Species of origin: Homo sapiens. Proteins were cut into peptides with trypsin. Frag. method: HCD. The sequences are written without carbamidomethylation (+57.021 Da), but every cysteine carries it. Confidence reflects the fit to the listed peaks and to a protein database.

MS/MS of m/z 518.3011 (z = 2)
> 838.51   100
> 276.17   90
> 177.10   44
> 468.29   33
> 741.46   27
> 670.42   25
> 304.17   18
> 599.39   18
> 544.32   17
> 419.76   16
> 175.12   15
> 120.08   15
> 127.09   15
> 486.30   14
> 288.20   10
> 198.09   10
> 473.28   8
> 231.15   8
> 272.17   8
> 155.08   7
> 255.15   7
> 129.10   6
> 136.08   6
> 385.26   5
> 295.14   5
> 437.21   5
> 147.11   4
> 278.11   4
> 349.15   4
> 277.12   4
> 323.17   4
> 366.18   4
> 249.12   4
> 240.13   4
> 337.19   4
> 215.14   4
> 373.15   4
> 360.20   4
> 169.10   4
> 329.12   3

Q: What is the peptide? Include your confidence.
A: (carb)-GPPAALTLPR
Certainty: high

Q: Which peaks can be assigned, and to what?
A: 169.10 PA internal; 175.12 y1+; 198.09 b2+; 215.14 LT internal; 240.13 PAA internal; 255.15 y2-NH3+; 272.17 y2+; 295.14 b3+; 337.19 PPAA internal; 366.18 b4+; 385.26 y3+; 419.76 y8++; 437.21 b5+; 468.29 y9++; 486.30 y4+; 599.39 y5+; 670.42 y6+; 741.46 y7+; 838.51 y8+

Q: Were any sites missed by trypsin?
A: Zero missed sites.

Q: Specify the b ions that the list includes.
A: b2, b3, b4 and b5.

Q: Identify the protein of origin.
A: Interleukin-27 subunit beta (EBI3, Q14213), residues 23 to 32.

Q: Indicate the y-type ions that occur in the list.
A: y1, y2, y3, y4, y5, y6, y7, y8 and y9.